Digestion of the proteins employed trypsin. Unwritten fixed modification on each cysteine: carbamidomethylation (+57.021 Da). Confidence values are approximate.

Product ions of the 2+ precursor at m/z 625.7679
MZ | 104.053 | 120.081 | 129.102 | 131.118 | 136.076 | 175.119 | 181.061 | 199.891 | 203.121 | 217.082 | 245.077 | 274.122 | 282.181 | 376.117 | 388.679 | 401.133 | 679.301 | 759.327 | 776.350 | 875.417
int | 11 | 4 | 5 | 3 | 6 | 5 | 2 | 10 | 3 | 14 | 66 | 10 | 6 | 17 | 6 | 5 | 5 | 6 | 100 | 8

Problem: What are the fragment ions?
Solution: M immonium = 104.053, y1 = 175.119, a2 = 217.082, b2 = 245.077, b3 = 376.117, y6 2+ = 388.679, y5 = 679.301, y6-NH3 = 759.327, y6 = 776.350, y7 = 875.417

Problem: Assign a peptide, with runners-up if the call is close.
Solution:
- DEMVPTCWGR (confidence 0.99)

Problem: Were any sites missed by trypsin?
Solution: Count: 0.

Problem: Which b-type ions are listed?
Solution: b2 and b3.

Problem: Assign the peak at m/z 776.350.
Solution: Identity of m/z 776.350: y6 - the last 6 residues (PTCWGR), charge 1+.

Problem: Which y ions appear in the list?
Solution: y1, y5, y6 and y7.